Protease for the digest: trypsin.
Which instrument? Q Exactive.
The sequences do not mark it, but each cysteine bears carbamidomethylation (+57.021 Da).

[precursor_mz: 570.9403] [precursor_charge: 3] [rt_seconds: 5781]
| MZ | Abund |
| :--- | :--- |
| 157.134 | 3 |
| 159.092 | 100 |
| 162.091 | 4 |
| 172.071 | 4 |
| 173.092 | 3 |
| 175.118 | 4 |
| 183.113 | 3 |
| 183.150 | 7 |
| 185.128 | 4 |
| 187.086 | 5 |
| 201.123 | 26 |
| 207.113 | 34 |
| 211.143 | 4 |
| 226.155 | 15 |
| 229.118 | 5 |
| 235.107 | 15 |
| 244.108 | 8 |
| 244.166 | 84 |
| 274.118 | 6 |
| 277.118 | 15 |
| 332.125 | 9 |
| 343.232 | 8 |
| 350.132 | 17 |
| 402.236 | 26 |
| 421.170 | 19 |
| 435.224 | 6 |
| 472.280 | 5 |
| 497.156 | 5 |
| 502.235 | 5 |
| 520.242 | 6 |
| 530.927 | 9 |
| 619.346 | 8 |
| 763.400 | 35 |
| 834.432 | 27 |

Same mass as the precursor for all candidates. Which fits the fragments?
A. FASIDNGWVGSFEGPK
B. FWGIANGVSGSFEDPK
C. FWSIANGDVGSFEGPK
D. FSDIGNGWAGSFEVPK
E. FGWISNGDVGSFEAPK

D; FSDIGNGWAGSFEVPK. The counts of b and y ions that match are 1 for A, 1 for B, 1 for C, 9 for D and 2 for E.

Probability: 99%
Labelled peaks:
- y2 +PK, 244.17
- y3 +V, 343.23
- y4 +E, 472.28
- y5 +F, 619.35
- y7 +GS, 763.40
- y8 +A, 834.43
- b2 +FS, 235.11
- b3 +D, 350.13
- b5 +IG, 520.24
- y2-H2O, 226.16
- b3-H2O, 332.13
- b5-H2O, 502.24
- a2, 207.11
- int(GN), 172.07
- int(DI-CO), 201.12
- int(DI), 229.12
- int(GW), 244.11
- int(FE), 277.12
- int(GSFE), 421.17
- imm(W), 159.09